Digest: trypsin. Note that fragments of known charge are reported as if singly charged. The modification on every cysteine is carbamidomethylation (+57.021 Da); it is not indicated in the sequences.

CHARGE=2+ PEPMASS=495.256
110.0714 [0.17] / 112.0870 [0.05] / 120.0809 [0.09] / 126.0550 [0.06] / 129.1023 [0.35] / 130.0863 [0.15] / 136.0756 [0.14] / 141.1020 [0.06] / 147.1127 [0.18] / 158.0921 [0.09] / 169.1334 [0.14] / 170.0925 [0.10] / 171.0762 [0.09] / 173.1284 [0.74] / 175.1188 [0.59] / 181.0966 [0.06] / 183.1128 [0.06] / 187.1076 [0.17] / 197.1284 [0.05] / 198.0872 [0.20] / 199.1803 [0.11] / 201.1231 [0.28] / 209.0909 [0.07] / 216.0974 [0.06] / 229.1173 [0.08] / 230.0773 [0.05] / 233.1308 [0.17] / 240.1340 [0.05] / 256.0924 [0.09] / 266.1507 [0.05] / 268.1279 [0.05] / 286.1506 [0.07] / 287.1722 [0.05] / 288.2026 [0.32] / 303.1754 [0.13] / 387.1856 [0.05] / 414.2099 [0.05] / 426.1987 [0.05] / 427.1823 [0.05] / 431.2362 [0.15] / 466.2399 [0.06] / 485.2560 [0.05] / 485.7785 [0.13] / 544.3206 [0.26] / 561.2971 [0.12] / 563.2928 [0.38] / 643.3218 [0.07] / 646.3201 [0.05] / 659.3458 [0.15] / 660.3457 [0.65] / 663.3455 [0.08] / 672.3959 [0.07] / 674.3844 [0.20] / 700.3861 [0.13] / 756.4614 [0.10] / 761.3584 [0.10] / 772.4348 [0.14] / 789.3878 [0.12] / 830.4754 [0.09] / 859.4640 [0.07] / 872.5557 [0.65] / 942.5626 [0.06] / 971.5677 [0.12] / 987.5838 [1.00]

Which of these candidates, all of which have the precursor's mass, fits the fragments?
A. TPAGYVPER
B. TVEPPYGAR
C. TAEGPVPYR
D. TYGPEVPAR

It is B, TVEPPYGAR.

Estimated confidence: high
What each peak is:
ion	m/z
y1	175.1188
y3	303.1754
y4	466.2399
y5	563.2928
y6	660.3457
y7	789.3878
b2	201.1231
y1-NH3	158.0921
y3-NH3	286.1506
y6-NH3	643.3218
b2-H2O	183.1128
a2	173.1284
imm R-NH3	112.0870
imm Y	136.0756